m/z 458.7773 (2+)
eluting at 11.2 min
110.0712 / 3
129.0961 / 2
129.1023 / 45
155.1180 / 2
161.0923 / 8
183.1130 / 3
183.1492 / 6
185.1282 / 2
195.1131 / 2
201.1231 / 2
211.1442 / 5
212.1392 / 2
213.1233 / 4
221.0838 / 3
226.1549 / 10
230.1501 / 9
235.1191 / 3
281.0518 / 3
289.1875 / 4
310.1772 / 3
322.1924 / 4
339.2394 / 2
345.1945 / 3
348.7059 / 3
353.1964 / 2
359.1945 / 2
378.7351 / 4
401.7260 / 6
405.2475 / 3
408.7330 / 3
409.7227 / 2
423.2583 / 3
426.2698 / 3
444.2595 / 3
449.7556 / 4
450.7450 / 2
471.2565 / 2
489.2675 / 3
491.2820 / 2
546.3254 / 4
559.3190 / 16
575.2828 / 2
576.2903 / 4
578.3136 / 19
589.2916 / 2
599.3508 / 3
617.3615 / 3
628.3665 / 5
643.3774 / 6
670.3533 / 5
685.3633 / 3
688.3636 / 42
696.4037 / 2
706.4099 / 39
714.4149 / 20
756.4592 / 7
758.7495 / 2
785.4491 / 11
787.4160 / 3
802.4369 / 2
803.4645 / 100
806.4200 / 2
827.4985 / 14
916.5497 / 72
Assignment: LPKSTTKAA, probability 99%
Modified residues: none; Monoisotopic mass: 915.5389 Da; Mass error: +1.2 ppm; Bonds covered: 7 of 8; Observed mass: 915.540 Da; Order not shown by the fragments: none
Fragment matches: 161.0923: y2, 183.1492: a2, 211.1442: b2, 212.1392: internal-TK-H2O, 226.1549: internal-PK, 230.1501: internal-TK, 289.1875: y3, 339.2394: b3, 345.1945: y7-NH3(2+), 378.7351: b7(2+), 405.2475: b8-H2O(2+), 426.2698: b4, 491.2820: y5, 578.3136: y6, 628.3665: b6, 643.3774: internal-PKSTTK, 706.4099: y7, 756.4592: b7, 785.4491: y8-H2O, 803.4645: y8, 827.4985: b8, 916.5497: parent

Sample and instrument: The sample is from Homo sapiens. Recorded for this sample: material: primary tumor tissue (colon); clinical group: colorectal adenocarcinoma; extract: HLA class I peptides (W6/32 immunoprecipitation). Undigested sample; no protease applied. Instrument of acquisition: Orbitrap Ascend.